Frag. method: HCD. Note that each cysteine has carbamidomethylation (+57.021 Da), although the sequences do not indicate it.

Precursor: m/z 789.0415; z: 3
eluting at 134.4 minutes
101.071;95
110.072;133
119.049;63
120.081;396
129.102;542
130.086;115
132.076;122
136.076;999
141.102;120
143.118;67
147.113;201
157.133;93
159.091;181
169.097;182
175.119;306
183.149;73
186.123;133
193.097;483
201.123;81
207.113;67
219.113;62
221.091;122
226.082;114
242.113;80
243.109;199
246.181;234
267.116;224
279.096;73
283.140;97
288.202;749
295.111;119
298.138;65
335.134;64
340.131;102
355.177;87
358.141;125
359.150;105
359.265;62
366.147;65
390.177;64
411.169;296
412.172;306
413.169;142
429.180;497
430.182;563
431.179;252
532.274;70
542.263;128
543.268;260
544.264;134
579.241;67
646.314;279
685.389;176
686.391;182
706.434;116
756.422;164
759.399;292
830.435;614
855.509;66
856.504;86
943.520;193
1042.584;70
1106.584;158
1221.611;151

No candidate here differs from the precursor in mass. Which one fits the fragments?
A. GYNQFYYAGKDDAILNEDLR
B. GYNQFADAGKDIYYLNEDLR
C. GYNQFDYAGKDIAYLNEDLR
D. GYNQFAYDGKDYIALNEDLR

D

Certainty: near certain
Peak identities: y(1) = 175.119, y(2) = 288.202, y(4) = 532.274, y(5) = 646.314, y(6) = 759.399, y(7) = 830.435, y(8) = 943.520, y(9) = 1106.584, y(10) = 1221.611, b(2) = 221.091, b(3) = 335.134, a(2) = 193.097, internal-NQF = 390.177, Q immonium = 101.071, F immonium = 120.081, Y immonium = 136.076